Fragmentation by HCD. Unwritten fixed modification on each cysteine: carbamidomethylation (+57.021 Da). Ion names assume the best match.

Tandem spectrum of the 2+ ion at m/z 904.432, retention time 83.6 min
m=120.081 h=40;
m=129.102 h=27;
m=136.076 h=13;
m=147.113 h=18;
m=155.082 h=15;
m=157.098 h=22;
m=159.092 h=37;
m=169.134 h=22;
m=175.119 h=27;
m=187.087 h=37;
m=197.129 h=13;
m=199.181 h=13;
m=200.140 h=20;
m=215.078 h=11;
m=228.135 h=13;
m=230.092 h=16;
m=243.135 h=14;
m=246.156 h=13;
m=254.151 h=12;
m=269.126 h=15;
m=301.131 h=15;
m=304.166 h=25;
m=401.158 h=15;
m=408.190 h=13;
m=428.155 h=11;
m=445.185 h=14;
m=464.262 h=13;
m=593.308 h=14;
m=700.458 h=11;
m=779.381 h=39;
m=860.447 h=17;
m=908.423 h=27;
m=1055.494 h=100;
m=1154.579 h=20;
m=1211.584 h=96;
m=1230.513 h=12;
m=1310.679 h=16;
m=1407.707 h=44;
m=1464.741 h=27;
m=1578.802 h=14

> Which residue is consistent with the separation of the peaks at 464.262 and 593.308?
The interval measures 129.046 and matches glutamate (E), residue mass 129.043.

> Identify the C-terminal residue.
R, arginine.

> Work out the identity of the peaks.
120.081 -> imm. F, 129.102 -> internal-VG-28, 155.082 -> internal-GP, 157.098 -> internal-VG, 159.092 -> imm. W, 169.134 -> internal-PV-28, 175.119 -> y1, 197.129 -> internal-PV, 230.092 -> b1, 246.156 -> y2, 254.151 -> internal-GPV, 269.126 -> internal-NGP, 304.166 -> internal-GVF, 401.158 -> b3, 464.262 -> y4, 593.308 -> y5, 779.381 -> y6, 908.423 -> y7, 1055.494 -> y8, 1211.584 -> y10, 1407.707 -> y12, 1464.741 -> y13

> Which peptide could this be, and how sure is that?
#1 (carb)-WNGPVGVFEWEAFAR, 99%